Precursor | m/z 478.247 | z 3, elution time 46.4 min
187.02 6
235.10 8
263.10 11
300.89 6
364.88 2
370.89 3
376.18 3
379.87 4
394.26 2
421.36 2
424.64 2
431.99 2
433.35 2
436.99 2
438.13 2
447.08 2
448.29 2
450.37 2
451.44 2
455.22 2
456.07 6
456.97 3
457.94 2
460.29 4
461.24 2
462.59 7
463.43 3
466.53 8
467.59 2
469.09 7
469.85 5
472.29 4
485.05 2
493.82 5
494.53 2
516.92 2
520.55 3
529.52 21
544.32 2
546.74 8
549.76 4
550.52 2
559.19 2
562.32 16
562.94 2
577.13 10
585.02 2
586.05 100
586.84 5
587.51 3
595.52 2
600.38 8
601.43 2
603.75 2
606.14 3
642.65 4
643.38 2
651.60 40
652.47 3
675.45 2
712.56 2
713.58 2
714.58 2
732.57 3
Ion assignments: 600.38 y5, 379.87 y7++ +GT, 493.82 y9++ +LD, 529.52 y10++ +A, 586.05 y11++ +I, 651.60 y12++ +M, 263.10 b2 +MM, 376.18 b3 +I, 675.45 b6 +ALD, 235.10 a2, 577.13 y11-H2O++ or y11-NH3++, 601.43 y5 iso1
Plausible peptides: {"MMIALDGTPNK[+57.0215]GK": "about even", "MMIALDGTPNKGK[+57.0215]": "less likely"}
Positional isomers that this scan does not fully resolve.
Neutral mass: 1431.719 Da

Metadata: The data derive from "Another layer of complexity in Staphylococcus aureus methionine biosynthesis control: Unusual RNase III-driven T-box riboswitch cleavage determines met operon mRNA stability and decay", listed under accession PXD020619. Species: Staphylococcus aureus subsp. aureus str. Newman. Conditions of this sample: strain: Newman; material: cells; medium: chemically defined medium without methionine; treatment: methionine addition after methionine deprivation; dose: 10 mM methionine; time: 240 min after methionine addition; method: Orbitrap Elite, label-free. The protein sample was treated with trypsin for digestion. Fragmentation = CID. Fragment m/z values are accurate only to about 0.5.